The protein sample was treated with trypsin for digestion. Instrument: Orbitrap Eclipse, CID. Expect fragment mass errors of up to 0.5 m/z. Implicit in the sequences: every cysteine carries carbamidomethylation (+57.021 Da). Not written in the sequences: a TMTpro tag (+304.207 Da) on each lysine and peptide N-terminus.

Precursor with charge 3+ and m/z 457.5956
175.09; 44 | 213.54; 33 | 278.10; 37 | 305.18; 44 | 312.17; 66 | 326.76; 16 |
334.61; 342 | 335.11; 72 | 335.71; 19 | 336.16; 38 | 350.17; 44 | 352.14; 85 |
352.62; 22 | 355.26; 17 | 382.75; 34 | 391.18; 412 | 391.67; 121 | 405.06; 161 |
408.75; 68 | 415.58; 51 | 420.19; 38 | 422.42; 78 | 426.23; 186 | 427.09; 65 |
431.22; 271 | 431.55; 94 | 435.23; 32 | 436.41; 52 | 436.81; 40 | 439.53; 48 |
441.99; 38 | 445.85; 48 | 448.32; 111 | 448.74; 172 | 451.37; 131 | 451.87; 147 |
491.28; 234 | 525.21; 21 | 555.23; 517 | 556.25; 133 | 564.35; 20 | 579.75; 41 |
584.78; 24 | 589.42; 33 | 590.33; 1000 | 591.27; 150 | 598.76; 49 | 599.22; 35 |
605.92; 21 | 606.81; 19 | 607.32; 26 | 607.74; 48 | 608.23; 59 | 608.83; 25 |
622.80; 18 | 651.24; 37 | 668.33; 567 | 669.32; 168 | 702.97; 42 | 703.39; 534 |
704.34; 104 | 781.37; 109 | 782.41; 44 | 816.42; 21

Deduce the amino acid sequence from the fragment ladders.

Precursor: m/z 457.5956; charge: 3+; neutral mass: 1369.765 Da.

We read the y series from the C-terminus, starting from water plus a proton (19.018):
y1 175.09: +156.07 = R
y2 312.17: +137.08 = H
y3 426.23: +114.06 = N
y4 555.23: +129.00 = E
y5 668.33: +113.10 = L/I
y6 781.37: +113.04 = L/I
Last y -> MH+ (whole peptide): 589.40 = possibly E + R, or V + W, after taking off the terminal +304.21 (order not shown)

b series, reading in from the N-terminus, initial value a proton (1.007):
b1 420.19: +419.18 = D with the terminal +304.21
b2 491.28: +71.09 = A
b3 590.33: +99.05 = V
b4 703.39: +113.06 = L/I
b5 816.42: +113.03 = L/I

Answer: the peptide is DAVILENHR, with calculated mass 1369.764 Da. The ladders do not distinguish L from I.

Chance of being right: 0.99
Peaks accounted for: 175.09: y1+, 278.10: y4++, 312.17: y2+, 334.61: y5++, 352.14: b4++, 391.18: y6++, 408.75: b5++, 420.19: b1+, 426.23: y3+, 427.09: y3+ isotope, 451.87: precursor-H2O+++, 491.28: b2+, 555.23: y4+, 556.25: y4+ isotope, 590.33: b3+, 591.27: b3+ isotope, 668.33: y5+, 669.32: y5+ isotope, 703.39: b4+, 704.34: b4+ isotope, 781.37: y6+, 782.41: y6+ isotope, 816.42: b5+